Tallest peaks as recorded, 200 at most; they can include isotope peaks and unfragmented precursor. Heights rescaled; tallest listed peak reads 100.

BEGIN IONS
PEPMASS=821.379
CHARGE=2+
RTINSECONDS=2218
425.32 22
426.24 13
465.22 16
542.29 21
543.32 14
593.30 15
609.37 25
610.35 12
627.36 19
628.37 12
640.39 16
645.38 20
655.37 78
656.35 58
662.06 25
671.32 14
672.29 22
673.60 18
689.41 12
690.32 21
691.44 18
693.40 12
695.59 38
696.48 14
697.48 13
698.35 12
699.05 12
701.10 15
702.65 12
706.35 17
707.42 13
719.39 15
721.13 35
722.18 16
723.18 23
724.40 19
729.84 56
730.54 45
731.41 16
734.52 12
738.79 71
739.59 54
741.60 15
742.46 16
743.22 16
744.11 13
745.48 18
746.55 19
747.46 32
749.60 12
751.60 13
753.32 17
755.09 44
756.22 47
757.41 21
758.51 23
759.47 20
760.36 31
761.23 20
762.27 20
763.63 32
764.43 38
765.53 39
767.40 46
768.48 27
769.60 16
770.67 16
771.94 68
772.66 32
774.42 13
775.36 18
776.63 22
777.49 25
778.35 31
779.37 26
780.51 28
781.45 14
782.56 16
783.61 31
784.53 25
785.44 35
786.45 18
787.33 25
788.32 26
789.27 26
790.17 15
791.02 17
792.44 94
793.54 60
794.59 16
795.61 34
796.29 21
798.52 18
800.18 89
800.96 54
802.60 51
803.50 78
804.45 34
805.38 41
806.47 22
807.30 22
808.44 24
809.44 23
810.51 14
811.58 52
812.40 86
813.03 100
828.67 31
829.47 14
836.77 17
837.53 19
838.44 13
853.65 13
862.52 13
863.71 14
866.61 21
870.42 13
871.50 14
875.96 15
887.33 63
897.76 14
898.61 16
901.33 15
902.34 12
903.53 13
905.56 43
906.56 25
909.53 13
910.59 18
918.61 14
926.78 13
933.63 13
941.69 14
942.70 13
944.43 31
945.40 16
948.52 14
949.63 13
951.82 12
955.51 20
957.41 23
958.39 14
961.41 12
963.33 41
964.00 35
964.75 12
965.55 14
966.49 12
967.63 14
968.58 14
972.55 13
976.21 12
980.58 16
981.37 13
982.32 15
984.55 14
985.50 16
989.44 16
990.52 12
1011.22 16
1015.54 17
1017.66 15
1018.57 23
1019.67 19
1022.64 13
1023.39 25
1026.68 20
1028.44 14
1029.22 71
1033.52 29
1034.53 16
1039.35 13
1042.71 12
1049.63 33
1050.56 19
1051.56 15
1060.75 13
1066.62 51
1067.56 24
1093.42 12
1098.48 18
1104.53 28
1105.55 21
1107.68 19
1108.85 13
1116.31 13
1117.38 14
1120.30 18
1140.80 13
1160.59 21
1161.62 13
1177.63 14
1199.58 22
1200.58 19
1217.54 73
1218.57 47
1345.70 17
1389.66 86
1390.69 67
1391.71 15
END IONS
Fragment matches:
425.32 → y3 +KMF
609.37 → y5 +AI
837.53 → y7 +LD
1049.63 → y9 +PD
1177.63 → y10 +Q
1389.66 → y12 +PD
695.59 → y12++
465.22 → b4
593.30 → b5 +Q
690.32 → b6 +P
805.38 → b7 +D
1033.52 → b9 +LD
1104.53 → b10 +A
1217.54 → b11 +I
1345.70 → b12 +K
672.29 → b6-H2O
787.33 → b7-H2O
1199.58 → b11-H2O
812.40 → p-H2O++
610.35 → y5 13C
806.47 → b7 13C
1034.53 → b9 13C
1050.56 → y9 13C
1105.55 → b10 13C
1200.58 → b11-H2O 13C
1218.57 → b11 13C
1390.69 → y12 13C
Candidate sequences: {"DHPDQPDLDAIKMF": "99%"}
Mods: none | Elemental formula: C72H108N18O24S | Theoretical neutral mass: 1640.7505 Da | Protein match: CUGBP Elav-like family member 1 (CELF1, Q92879) | Organism: Homo sapiens | Measured neutral mass: 1640.743 Da | Order taken from the database: D1-H2, P3-D4, L8-D9, M13-F14

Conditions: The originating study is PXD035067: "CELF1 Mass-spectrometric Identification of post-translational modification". The biological source of the sample is Homo sapiens. Sample conditions: strain: MCF-10A; material: cells, GFP-CELF1 immunoprecipitate gel band; genotype: overexpression of GFP-tagged wild-type CELF1; extract: chymotrypsin digest. Protein cleavage by chymotrypsin. Fragmentation was carried out by CID, with Orbitrap Fusion Lumos as the instrument. Expect fragment mass errors of up to 0.5 m/z.